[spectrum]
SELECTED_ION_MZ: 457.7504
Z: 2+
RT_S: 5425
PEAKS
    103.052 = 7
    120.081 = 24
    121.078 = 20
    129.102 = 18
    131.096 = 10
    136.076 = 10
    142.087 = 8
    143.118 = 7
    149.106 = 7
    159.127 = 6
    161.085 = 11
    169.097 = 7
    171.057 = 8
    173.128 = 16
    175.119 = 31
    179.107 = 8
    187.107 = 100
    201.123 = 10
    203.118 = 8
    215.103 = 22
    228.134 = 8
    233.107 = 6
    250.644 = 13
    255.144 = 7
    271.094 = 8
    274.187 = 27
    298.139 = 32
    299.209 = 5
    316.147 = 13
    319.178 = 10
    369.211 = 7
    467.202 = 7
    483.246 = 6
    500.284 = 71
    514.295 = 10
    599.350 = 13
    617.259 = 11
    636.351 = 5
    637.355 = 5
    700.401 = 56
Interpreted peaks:
175.119,y1 +R
274.187,y2 +V
500.284,y4 +PE
250.644,y4^2
599.350,y5 +V
700.401,y6 +T
215.103,b2 +DV
316.147,b3 +T
298.139,b3-H2O
187.107,a2
173.128,internal VT-CO
201.123,internal VT
Putative IDs:
* DVTVPEVR	99%
Precursor error: -0.7 ppm; Backbone bonds with an ion: 5 of 7; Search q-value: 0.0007; Residues whose order the peaks leave open: D1-V2, P5-E6

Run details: Taxon: Physcomitrium patens. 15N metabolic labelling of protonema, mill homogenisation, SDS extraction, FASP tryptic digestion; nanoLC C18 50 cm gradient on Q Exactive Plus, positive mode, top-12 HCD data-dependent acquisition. Recorded for this sample: material: protonema; treatment: high light; time: 1 h; mixed genotypes: wild type background (plastid roGFP2 sensor line) and gr1 knockout. Digestion: trypsin. Peptides were fragmented with HCD.